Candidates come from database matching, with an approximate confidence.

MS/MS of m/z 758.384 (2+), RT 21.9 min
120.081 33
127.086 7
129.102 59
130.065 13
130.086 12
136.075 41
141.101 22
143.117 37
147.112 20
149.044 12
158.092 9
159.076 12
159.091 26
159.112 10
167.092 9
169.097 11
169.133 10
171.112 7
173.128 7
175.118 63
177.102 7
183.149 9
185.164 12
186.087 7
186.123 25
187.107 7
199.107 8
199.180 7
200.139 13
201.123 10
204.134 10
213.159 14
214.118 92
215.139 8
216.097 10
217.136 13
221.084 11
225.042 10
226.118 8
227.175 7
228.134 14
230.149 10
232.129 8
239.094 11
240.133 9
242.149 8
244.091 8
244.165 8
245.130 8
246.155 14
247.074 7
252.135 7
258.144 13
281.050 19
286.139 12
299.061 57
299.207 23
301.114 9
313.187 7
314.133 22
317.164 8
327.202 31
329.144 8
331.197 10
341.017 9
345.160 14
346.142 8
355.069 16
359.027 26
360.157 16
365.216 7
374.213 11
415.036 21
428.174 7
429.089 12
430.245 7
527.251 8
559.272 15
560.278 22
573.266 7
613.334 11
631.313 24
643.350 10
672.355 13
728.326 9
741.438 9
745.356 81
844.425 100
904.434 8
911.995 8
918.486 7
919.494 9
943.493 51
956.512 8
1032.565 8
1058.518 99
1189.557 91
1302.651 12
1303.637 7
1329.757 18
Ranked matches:
* GGVIMDVVNAE(cam)QAR - fairly confident, 90%
Modified residues: carbamidomethylation on E11
Elemental formula: C62H106N20O22S
Monoisotopic mass: 1514.7511 Da
Backbone bonds with an ion: 11 of 13
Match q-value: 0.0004
Residues whose order the peaks leave open: G1-V3
Interpreted peaks:
- 158.092: y_1-NH3
- 175.118: y_1
- 185.164: internal VI-CO
- 186.087: internal NA
- 186.123: a_3
- 213.159: internal VI
- 214.118: b_3
- 217.136: internal IM-CO
- 245.130: internal IM
- 246.155: y_2
- 247.074: internal MD
- 299.207: a_4
- 313.187: internal VVN
- 327.202: b_4
- 346.142: internal MDV
- 360.157: internal IMD
- 374.213: y_3
- 560.278: y_4
- 573.266: b_6
- 631.313: y_5
- 728.326: y_6-NH3
- 745.356: y_6
- 844.425: y_7
- 943.493: y_8
- 1058.518: y_9
- 1189.557: y_10
- 1302.651: y_11

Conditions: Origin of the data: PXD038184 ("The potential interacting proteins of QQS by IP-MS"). Sample species: Arabidopsis thaliana. Digestion of the proteins employed trypsin. Measured on LTQ (HCD).